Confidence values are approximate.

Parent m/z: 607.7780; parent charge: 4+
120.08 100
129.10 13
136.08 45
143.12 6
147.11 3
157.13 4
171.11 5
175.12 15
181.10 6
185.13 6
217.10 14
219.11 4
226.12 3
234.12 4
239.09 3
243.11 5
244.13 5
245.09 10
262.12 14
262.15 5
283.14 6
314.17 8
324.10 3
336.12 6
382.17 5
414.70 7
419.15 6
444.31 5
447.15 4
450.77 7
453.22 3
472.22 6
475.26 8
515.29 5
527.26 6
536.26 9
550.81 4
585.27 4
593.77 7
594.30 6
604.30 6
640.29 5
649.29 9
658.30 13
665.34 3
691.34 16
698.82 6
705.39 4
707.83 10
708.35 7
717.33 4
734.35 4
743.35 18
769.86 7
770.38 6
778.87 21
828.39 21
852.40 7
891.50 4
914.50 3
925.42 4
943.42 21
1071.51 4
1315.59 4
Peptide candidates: {"FNQGDYFAAVEDKN(deam)HSENVSR": 0.99}
Modified residues: deamidation on N14 | Formula: C104H150N30O38 | Cleavages seen: 14 of 20 | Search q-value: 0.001
Matched peaks:
120.08	immonium F
136.08	immonium Y
778.87	y14^2+
828.39	y7
943.42	y8
691.34	y6
175.12	y1
262.12	b2
658.30	y11^2+
245.09	b2-NH3
707.83	y12^2+
649.29	y11-H2O^2+
536.26	y9^2+
475.26	y4
593.77	y10^2+
414.70	y7^2+
852.40	y15^2+
769.86	y14-H2O^2+
143.12	int AV-CO
472.22	y8^2+
604.30	y5
336.12	int GDY
527.26	y9-H2O^2+
698.82	y12-H2O^2+
382.17	int YFA
244.13	int DK
171.11	int AV
262.15	y2
243.11	int NQ
1071.51	y9
925.42	y8-H2O
734.35	y13-H2O^2+
234.12	a2
219.11	int FA
1315.59	y11
585.27	y10-NH3^2+

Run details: The digestion used trypsin. Fragmentation by HCD; spectra measured on Q Exactive.